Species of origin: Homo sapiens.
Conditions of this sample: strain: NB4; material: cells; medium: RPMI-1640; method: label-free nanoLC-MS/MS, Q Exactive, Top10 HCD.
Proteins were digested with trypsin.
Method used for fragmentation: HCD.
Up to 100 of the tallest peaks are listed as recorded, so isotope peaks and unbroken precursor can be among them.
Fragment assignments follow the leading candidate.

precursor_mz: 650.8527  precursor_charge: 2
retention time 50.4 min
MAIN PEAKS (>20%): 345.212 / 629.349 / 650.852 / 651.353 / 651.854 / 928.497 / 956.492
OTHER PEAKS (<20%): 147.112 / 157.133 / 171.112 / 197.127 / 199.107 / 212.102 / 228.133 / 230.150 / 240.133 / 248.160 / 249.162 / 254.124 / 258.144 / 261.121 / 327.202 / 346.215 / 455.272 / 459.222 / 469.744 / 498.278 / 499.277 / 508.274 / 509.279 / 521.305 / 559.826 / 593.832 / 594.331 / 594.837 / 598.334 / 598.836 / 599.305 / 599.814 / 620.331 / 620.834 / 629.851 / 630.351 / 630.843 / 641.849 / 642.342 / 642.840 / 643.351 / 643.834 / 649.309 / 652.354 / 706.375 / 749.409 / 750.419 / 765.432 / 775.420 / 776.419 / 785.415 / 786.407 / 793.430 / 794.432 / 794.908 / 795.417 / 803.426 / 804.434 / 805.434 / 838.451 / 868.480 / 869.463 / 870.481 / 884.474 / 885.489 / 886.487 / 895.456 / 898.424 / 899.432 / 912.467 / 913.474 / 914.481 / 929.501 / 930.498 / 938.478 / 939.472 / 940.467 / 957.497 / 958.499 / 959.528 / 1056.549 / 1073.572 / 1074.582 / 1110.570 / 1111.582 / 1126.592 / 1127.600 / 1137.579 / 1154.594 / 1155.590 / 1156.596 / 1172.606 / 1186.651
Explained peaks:
mz,ion
147.11,y1 +K
248.16,y2 +T
345.21,y3 +P
508.27,y4 +Y
706.38,y6 +PT
803.43,y7 +P
959.53,y8 +R
1073.57,y9 +N
1186.65,y10 +L
593.83,y10++
228.13,b2 +[Carbamyl]-AL
498.28,b4 +NR
793.43,b7 +PPT
956.49,b8 +Y
1154.59,b10 +PT
230.15,y2-H2O
327.20,y3-H2O
785.42,y7-H2O
786.41,y7-NH3
1056.55,y9-NH3
775.42,b7-H2O
938.48,b8-H2O
939.47,b8-NH3
469.74,b8-H2O++
765.43,a7
928.50,a8
1126.59,a10
641.85,parent-H2O++
642.34,parent-NH3++
650.85,parent++
171.11,internal PT-CO
199.11,internal PT
261.12,internal YP
459.22,internal PPTY
249.16,y2 isotope
346.22,y3 isotope
499.28,b4 isotope
509.28,y4 isotope
594.33,y10++ isotope
594.84,y10++ 2nd isotope
642.84,parent-NH3++ isotope
651.35,parent++ isotope
651.85,parent++ 2nd isotope
652.35,parent++ 3rd isotope
776.42,b7-H2O isotope
794.43,b7 isotope
804.43,y7 isotope
805.43,y7 2nd isotope
929.50,a8 isotope
930.50,a8 2nd isotope
940.47,b8-NH3 isotope
957.50,b8 isotope
958.50,b8 2nd isotope
1074.58,y9 isotope
1127.60,a10 isotope
1155.59,b10 isotope
1156.60,b10 2nd isotope
Match: [Carbamyl]-ALNRPPTYPTK
Match confidence: 99%
Close rivals: none in contention
Mods: carbamylation on the N-terminus
Formula: C58H93N17O17
Theoretical neutral mass: 1299.6935 Da
Mass error: -2.1 ppm
Explained intensity: 79%
Organism: Homo sapiens
Residues whose order the peaks leave open: P6-T7